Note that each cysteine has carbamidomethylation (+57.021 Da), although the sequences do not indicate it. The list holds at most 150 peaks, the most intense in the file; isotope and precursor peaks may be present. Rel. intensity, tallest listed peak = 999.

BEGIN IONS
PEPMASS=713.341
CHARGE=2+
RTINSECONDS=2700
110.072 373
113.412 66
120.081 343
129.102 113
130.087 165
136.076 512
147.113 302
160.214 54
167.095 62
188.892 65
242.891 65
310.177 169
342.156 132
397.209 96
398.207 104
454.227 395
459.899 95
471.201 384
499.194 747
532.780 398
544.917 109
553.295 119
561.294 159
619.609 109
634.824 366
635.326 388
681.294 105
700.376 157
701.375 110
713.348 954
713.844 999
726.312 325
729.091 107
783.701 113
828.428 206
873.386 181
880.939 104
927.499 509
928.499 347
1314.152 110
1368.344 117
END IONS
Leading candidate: (ac)-DFGHVQFVGSYK - 0.99
Modifications: acetylation on the N-terminus
Molecular formula: C67H92N16O19
Matched intensity: 87%
Protein: EGF-like repeat and discoidin I-like domain-containing protein 3 (EDIL3, O43854)
Taxon: Homo sapiens
Neutral mass: 1424.667 Da
Residues the ladder does not order: none
Peak labels: 147.113 is y1, 310.177 is y2, 397.209 is y3, 454.227 is y4, 553.295 is y5, 700.376 is y6, 828.428 is y7, 927.499 is y8, 532.780 is y9 2+, 561.294 is y10 2+, 634.824 is y11 2+, 499.194 is b4, 726.312 is b6, 873.386 is b7, 129.102 is y1-H2O, 130.087 is y1-NH3, 471.201 is a4, 713.348 is precursor 2+, 342.156 is internal FGH, 110.072 is imm(H), 120.081 is imm(F), 136.076 is imm(Y), 635.326 is y11 2+ M+1, 701.375 is y6 M+1, 713.844 is precursor 2+ M+1, 928.499 is y8 M+1

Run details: The sample material stems from Homo sapiens. The enzyme used for digestion was trypsin. Fragmented using HCD.